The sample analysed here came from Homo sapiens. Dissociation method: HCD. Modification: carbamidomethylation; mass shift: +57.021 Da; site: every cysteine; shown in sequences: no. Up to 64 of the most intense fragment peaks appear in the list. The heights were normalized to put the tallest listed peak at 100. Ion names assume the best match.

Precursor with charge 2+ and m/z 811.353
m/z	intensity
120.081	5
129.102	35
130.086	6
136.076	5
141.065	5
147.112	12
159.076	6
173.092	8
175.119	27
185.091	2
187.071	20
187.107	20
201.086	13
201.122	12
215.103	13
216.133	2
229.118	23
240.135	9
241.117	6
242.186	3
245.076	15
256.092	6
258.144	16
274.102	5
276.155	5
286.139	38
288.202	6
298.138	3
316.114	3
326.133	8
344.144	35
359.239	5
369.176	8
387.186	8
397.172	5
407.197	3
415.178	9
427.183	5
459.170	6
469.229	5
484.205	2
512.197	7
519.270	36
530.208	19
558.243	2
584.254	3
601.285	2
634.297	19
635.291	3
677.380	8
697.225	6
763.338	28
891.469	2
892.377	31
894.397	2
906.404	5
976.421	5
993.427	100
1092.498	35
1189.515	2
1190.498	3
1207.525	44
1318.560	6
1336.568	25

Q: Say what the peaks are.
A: 175.12 [y1 +R], 288.20 [y2 +L], 359.24 [y3 +A], 519.27 [y4 +C], 634.30 [y5 +D], 763.34 [y6 +E], 892.38 [y7 +E], 993.43 [y8 +T], 1092.50 [y9 +V], 1207.53 [y10 +D], 1336.57 [y11 +E], 187.07 [b2 +AD], 286.14 [b3 +V], 415.18 [b4 +E], 530.21 [b5 +D], 1189.52 [y10-H2O], 1190.50 [y10-NH3], 1318.56 [y11-H2O], 397.17 [b4-H2O], 512.20 [b5-H2O], 159.08 [a2], 258.14 [a3], 387.19 [a4], 187.11 [int. DV-CO], 201.12 [int. VT], 215.10 [int. DV], 229.12 [int. VE], 245.08 [int. ED], 326.13 [int. DVE-H2O], 344.14 [int. DVE], 459.17 [int. DVED]

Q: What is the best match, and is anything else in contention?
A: ADVEDVTEEDCALR
Reliability: very high
Lower-ranked matches: none close

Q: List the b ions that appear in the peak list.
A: b2, b3, b4 and b5.

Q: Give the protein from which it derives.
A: Phosphatidylinositol-3,5-bisphosphate 3-phosphatase MTMR14 (MTMR14, Q8NCE2), residues 172 to 185.